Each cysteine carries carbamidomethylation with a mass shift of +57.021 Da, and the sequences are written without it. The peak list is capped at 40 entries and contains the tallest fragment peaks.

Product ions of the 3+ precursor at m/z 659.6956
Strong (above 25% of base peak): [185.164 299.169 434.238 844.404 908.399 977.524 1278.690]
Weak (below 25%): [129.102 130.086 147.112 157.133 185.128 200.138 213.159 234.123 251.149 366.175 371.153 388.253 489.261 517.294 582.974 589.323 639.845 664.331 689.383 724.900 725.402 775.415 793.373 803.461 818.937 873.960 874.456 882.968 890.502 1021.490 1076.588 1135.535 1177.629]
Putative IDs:
1) VIQSTAVTTVSSGTKEQIK 99%
Mods: none
Formula: C84H149N23O31
Bond coverage: 14 of 18
Species: Homo sapiens
Stretches of unproven order: V1-I2, G13-K15, Q17-I18
Interpreted peaks: y1+ 147.112, y3+ 388.253, y4+ 517.294, y7+ 803.461, y8+ 890.502, y9+ 977.524, y9++ 489.261, y10+ 1076.588, y11+ 1177.629, y11++ 589.323, y12+ 1278.690, y12++ 639.845, y13++ 689.383, y14++ 724.900, y15++ 775.415, y16++ 818.937, y17++ 882.968, b2+ 213.159, y1-H2O+ 129.102, y1-NH3+ 130.086, y17-H2O++ 873.960, y17-NH3++ 874.456, a2+ 185.164, y14++ isotope 725.402
Probable co-eluting peptide: LANIDEEM[Oxidation]LQK, charge 2, m/z 660.33; its peaks: b2+ 185.128, b3+ 299.169, y5+ 664.331, y6+ 793.373, y7+ 908.399, y8+ 1021.490

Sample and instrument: Biological source: Homo sapiens. Fragmentation technique: HCD.